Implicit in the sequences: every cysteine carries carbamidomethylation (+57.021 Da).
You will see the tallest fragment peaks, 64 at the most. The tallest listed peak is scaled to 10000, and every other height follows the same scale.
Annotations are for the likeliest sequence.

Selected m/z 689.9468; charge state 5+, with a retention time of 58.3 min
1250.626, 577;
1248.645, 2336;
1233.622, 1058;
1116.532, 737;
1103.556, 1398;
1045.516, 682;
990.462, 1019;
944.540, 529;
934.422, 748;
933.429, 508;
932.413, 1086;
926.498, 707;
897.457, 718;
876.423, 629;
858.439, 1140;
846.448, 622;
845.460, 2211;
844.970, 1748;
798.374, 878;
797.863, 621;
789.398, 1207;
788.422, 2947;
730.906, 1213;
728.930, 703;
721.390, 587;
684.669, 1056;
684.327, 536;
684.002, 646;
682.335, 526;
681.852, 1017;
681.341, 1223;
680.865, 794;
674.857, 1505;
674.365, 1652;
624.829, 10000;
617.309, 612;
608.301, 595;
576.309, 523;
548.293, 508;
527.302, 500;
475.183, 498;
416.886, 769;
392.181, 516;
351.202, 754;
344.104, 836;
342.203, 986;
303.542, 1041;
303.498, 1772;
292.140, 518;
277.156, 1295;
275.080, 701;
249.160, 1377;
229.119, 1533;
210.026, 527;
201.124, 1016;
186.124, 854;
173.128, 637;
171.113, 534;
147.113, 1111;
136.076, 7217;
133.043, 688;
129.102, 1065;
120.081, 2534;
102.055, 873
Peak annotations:
y1+ +K	147.113
y3+ +FG	351.202
y5+ +QE	608.301
y6+ +L	721.390
y7+ +H	858.439
y10++ +GHV	576.309
y11+ +P	1248.645
y11++	624.829
y11+++	416.886
y12++ +V	674.365
y13++ +I	730.906
y14++ +D	788.422
y15++ +I	844.970
y16++ +Y	926.498
b11+	1233.622
b11++	617.309
b14++ +CNS	797.863
y1-H2O+	129.102
y2-H2O+	186.124
b8-H2O+	932.413
b9-H2O+	1045.516
b10-H2O+	1116.532
a1+	102.055
int(AV)	171.113
int(ID-CO)	201.124
int(ID)	229.119
int(YI-CO)	249.160
int(CN)	275.080
int(YI)	277.156
int(PGH)	292.140
int(IDI)	342.203
int(YID)	392.181
immonium F	120.081
immonium C(cam)	133.043
immonium Y	136.076
Best candidate: EEDFGKPFIAVCNSYIDIVPGHVHLQEFGK - 45%; else EEDFGKPFIAVCNSYLDIVPGHVHLQEFGK - 45%
Leucine and isoleucine cannot be told apart here.
Observed mass: 3444.698 Da

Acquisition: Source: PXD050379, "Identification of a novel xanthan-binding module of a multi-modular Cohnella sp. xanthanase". Organism of origin: Cohnella sp. Recorded for this sample: strain: 56 VKM B-36720; genome: JAZDQE000000000; material: culture supernatant (secretome); extract: in-gel tryptic digest. For digestion, trypsin was used. MS/MS on Q Exactive HF, fragmentation by HCD.